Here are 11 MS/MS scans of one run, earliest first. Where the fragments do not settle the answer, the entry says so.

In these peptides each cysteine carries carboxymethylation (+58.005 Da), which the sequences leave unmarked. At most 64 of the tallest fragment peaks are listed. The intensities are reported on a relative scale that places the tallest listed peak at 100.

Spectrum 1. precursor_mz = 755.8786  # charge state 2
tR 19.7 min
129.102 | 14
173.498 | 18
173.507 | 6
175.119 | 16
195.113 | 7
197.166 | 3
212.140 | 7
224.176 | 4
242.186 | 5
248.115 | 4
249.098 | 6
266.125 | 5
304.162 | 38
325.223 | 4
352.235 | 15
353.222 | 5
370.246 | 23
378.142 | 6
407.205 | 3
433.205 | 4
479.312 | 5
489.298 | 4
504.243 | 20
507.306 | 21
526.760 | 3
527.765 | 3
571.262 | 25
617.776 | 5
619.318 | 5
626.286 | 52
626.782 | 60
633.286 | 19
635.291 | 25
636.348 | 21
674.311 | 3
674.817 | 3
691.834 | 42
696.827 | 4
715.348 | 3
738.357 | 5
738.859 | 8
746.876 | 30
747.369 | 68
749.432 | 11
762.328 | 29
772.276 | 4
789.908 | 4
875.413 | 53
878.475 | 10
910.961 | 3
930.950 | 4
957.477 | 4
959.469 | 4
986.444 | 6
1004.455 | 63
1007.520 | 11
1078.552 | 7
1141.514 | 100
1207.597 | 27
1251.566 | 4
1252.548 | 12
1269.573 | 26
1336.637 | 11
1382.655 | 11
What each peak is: 1141.514 -> y9; 747.369 -> precursor-NH3++; 1004.455 -> y8; 626.782 -> y10-NH3++; 875.413 -> y7; 626.286 -> y10-H2O++; 691.834 -> y11++; 304.162 -> y2; 746.876 -> precursor-H2O++; 762.328 -> y6; 1207.597 -> b10; 1269.573 -> y10; 571.262 -> y9++; 635.291 -> y10++; 370.246 -> b3; 507.306 -> b4; 636.348 -> b5; 504.243 -> y4; 633.286 -> y5; 175.119 -> y1; 352.235 -> b3-H2O; 1252.548 -> y10-NH3; 1007.520 -> b8; 749.432 -> b6; 1382.655 -> y11; 1336.637 -> b11; 878.475 -> b7; 1078.552 -> b9; 986.444 -> y8-H2O; 266.125 -> int QH; 479.312 -> a4; 619.318 -> b5-NH3; 242.186 -> b2; 353.222 -> b3-NH3; 489.298 -> b4-H2O; 1251.566 -> y10-H2O; 224.176 -> b2-H2O; 433.205 -> y3
Peptide: KLQHELEEAEER (confidence 99%)
Molecular formula: C63H103N19O24
Monoisotopic mass: 1509.7423 Da
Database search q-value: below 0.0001

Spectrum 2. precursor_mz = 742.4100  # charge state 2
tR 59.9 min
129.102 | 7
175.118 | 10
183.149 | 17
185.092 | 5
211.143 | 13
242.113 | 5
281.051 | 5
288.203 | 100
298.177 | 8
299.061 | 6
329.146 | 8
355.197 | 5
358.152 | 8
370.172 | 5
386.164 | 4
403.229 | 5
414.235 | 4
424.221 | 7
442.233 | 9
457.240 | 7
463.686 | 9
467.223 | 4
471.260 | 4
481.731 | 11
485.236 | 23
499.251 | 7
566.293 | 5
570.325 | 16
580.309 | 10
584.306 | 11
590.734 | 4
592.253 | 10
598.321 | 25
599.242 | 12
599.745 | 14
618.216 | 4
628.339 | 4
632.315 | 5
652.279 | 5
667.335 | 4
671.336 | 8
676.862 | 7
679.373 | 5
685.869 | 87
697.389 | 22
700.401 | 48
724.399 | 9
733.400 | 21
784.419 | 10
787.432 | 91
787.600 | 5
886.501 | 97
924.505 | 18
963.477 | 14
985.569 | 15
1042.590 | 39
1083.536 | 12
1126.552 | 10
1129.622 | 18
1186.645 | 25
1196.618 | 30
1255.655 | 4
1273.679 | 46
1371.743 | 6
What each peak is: 288.203 -> y2; 886.501 -> y8; 787.432 -> y7; 685.869 -> y14++; 700.401 -> y6; 1273.679 -> y13; 1042.590 -> y10; 1196.618 -> b13; 598.321 -> b7; 1186.645 -> y12; 485.236 -> int PSGSGV; 697.389 -> b8; 733.400 -> precursor-H2O++; 1129.622 -> y11; 183.149 -> a2; 570.325 -> a7; 985.569 -> y9; 211.143 -> b2; 784.419 -> b9; 175.118 -> y1; 580.309 -> b7-H2O; 442.233 -> b5; 329.146 -> int PSGS; 298.177 -> b3; 499.251 -> b6; 676.862 -> y14-H2O++; 424.221 -> b5-H2O; 403.229 -> y3; 355.197 -> b4; 185.092 -> int PS; 242.113 -> int PSG; 679.373 -> b8-H2O; 1255.655 -> y13-H2O; 471.260 -> a6; 414.235 -> a5; 628.339 -> y13-H2O++
Peptide: LPSGSGVVSPTVDIR (confidence 99%)
Molecular formula: C64H110N18O22
Monoisotopic mass: 1482.8042 Da
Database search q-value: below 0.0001

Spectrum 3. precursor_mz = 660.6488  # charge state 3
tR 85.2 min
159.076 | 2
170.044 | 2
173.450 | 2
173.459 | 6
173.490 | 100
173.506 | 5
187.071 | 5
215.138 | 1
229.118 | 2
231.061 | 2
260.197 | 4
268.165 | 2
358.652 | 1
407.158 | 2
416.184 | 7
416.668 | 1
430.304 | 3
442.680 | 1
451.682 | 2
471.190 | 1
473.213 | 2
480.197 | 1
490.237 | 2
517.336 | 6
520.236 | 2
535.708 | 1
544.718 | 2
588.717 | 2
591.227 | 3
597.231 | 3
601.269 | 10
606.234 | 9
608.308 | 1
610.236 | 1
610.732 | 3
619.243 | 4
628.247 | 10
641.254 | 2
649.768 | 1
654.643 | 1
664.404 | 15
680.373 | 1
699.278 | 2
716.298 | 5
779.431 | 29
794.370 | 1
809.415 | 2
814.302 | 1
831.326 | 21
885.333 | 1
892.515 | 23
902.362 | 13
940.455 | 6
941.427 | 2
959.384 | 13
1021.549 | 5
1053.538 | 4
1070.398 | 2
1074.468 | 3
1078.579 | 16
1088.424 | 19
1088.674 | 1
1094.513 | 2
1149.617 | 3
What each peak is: 779.431 -> y7; 892.515 -> y8; 831.326 -> b8; 1088.424 -> b11; 1078.579 -> y10; 664.404 -> y6; 959.384 -> b10; 902.362 -> b9; 601.269 -> b6; 517.336 -> y5; 716.298 -> b7; 1021.549 -> y9; 187.071 -> int DA; 260.197 -> y2; 430.304 -> y4; 1149.617 -> y11; 473.213 -> b5; 231.061 -> int DD; 451.682 -> b9++; 159.076 -> int DA-CO; 229.118 -> int LD; 544.718 -> b11++; 699.278 -> b7-NH3; 407.158 -> b8-H2O++; 442.680 -> b9-H2O++; 814.302 -> b8-NH3; 535.708 -> b11-H2O++; 649.768 -> b13-H2O++; 885.333 -> b9-NH3; 480.197 -> b10++; 654.643 -> precursor-H2O+++; 471.190 -> b10-H2O++; 358.652 -> b7++
Peptide: RSGDGQDDAGELDFSGLLK (confidence 99%)
Molecular formula: C82H130N24O33
Monoisotopic mass: 1978.9232 Da
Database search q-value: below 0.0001
Probable second peptide in the scan: GPILMELQTYR (2+), giving 268.165 -> b3; 680.373 -> y5; 809.415 -> y6; 940.455 -> y7; 1053.538 -> y8

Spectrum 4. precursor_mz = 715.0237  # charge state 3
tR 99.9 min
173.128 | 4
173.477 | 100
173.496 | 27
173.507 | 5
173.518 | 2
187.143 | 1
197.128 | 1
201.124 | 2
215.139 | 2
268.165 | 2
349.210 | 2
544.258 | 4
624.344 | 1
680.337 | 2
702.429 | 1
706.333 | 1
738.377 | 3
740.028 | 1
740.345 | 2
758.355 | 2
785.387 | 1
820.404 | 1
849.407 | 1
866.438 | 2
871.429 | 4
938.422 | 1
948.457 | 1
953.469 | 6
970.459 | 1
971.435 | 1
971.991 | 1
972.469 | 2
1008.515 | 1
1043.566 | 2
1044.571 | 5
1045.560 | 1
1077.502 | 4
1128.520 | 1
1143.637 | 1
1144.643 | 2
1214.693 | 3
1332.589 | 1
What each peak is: 953.469 -> y8; 173.128 -> a2; 1077.502 -> b9; 738.377 -> y6; 866.438 -> y7; 349.210 -> y3; 201.124 -> b2; 624.344 -> y5; 849.407 -> y7-NH3; 971.991 -> y16++; 948.457 -> b8
Peptide: SLFEKEVDELSQNFQTTK (confidence 90%)
Molecular formula: C94H147N23O34
Monoisotopic mass: 2142.0481 Da
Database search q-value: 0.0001

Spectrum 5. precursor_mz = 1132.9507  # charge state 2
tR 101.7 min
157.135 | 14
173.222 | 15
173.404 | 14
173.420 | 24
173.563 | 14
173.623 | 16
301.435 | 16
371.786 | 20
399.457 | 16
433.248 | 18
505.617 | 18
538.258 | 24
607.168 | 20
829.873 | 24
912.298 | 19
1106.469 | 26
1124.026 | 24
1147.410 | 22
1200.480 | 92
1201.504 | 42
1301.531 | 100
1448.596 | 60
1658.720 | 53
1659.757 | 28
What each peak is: 1301.531 -> y11; 1200.480 -> y10; 1448.596 -> y12; 1658.720 -> y14; 538.258 -> y4; 829.873 -> y14++; 607.168 -> b5
Peptide: CSEDNPLFTGTDCEVFESR (confidence 90%)
Molecular formula: C93H137N23O39S2
Monoisotopic mass: 2263.8885 Da
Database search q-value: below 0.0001

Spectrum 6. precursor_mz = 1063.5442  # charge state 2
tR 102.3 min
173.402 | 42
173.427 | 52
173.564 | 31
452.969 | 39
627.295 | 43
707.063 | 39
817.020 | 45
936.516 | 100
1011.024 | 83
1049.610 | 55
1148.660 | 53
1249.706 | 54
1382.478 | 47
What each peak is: 936.516 -> y8; 1049.610 -> y9; 1249.706 -> y11; 1148.660 -> y10
Peptide: GQCSATASLTVLPLVEEPPR (confidence 60%)

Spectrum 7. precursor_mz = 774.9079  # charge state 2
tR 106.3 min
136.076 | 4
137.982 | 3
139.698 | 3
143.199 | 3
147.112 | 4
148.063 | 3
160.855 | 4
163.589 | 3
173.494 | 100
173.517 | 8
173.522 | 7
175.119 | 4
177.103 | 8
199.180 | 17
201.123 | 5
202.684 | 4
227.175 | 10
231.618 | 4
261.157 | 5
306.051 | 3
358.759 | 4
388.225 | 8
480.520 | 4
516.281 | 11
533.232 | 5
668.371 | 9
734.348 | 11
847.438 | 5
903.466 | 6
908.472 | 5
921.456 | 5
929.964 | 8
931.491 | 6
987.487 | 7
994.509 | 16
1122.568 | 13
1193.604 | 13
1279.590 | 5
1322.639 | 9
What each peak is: 199.180 -> a2; 994.509 -> y8; 1122.568 -> y10; 1193.604 -> y11; 734.348 -> y6; 227.175 -> b2; 1322.639 -> y12; 261.157 -> y2; 847.438 -> y7; 147.112 -> y1
Peptide: LLEAGAFICQALNK (confidence 99%)
Molecular formula: C69H113N17O21S
Monoisotopic mass: 1547.8018 Da
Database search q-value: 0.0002

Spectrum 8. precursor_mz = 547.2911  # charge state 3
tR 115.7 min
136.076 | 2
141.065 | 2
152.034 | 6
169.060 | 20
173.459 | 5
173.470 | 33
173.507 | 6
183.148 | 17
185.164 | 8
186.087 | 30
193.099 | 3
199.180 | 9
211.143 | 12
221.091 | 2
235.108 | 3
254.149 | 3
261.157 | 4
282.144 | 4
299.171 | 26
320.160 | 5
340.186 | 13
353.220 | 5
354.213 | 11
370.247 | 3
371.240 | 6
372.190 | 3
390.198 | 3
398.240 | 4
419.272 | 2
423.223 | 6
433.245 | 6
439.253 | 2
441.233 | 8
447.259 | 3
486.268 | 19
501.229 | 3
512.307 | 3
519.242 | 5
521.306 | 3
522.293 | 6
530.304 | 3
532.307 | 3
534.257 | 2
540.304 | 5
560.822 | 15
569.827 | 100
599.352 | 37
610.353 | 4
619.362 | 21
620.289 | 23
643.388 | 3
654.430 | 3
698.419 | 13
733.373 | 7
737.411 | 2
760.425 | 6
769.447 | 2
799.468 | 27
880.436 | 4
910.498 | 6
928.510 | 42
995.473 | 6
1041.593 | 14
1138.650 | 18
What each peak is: 620.289 -> y5; 199.180 -> a2; 733.373 -> y6; 995.473 -> y8; 760.425 -> b7; 519.242 -> y4; 261.157 -> y2; 880.436 -> y7; 447.259 -> b4; 372.190 -> y3-H2O; 390.198 -> y3; 501.229 -> y4-H2O; 136.076 -> immonium Y
Peptide: IIGYVVDFLTEENK (confidence 90%)
Molecular formula: C76H118N16O24
Monoisotopic mass: 1638.8505 Da
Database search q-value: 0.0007

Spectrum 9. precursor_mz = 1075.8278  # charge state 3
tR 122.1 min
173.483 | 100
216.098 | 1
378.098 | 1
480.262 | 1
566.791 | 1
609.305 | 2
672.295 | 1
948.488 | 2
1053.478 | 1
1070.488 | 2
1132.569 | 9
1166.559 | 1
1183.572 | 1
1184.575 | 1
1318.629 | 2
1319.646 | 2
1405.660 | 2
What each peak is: 1132.569 -> y9; 1405.660 -> y12; 948.488 -> y7; 1070.488 -> b10; 1318.629 -> y11; 609.305 -> y4; 480.262 -> y3; 216.098 -> b2; 566.791 -> y9++; 672.295 -> b6; 1184.575 -> b11 iso1; 1166.559 -> b11-NH3; 378.098 -> int SCE; 1183.572 -> b11
Peptide: SQNVNEGQNVLFSCEISGEPSPEIEWFK (confidence 90%)
Molecular formula: C141H209N35O50S
Monoisotopic mass: 3224.4608 Da
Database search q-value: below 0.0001

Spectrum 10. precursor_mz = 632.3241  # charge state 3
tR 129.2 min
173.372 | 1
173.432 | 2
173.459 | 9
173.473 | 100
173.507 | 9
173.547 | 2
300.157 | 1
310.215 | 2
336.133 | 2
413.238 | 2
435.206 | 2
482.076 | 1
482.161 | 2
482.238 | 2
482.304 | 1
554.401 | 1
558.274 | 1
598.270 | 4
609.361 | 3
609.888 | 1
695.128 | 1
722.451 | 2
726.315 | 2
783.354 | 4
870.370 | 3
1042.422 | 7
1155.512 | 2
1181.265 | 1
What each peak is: 1042.422 -> y9; 598.270 -> y4; 783.354 -> y6; 870.370 -> y7; 435.206 -> y3; 310.215 -> b3-H2O; 336.133 -> y2; 1155.512 -> y10; 726.315 -> y5; 722.451 -> b7-H2O
Peptide: LTILDLALGDSGQYVCR (confidence 99%)
Molecular formula: C82H135N21O28S
Monoisotopic mass: 1893.9506 Da
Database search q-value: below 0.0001

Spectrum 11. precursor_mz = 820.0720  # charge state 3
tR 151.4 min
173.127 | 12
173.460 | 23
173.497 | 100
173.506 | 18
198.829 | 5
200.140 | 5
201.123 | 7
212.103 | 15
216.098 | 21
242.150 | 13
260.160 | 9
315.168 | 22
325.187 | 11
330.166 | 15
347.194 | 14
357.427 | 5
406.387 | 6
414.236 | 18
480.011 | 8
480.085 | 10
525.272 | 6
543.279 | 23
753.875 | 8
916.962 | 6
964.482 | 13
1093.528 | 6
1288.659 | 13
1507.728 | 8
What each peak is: 543.279 -> b5; 315.168 -> b3; 414.236 -> b4; 330.166 -> y3-NH3; 347.194 -> y3; 242.150 -> y2-H2O; 173.127 -> a2; 325.187 -> int PNI; 260.160 -> y2; 201.123 -> b2; 525.272 -> b5-H2O
Peptide: SLNVEPDDTGLTCSLAPNIISQL (confidence 90%)
Molecular formula: C104H172N26O40S
Monoisotopic mass: 2457.1945 Da
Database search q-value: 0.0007
From protein: Peroxiredoxin-5 (PRDX5, Q9GLW8)
Residues: 140-162

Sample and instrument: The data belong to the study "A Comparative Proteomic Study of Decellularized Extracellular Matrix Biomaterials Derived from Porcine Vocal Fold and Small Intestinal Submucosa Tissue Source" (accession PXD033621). Derived from Sus scrofa. Sample conditions: material: vocal fold; treatment: decellularized. enzyme=trypsin. Acquisition was done on Orbitrap Fusion.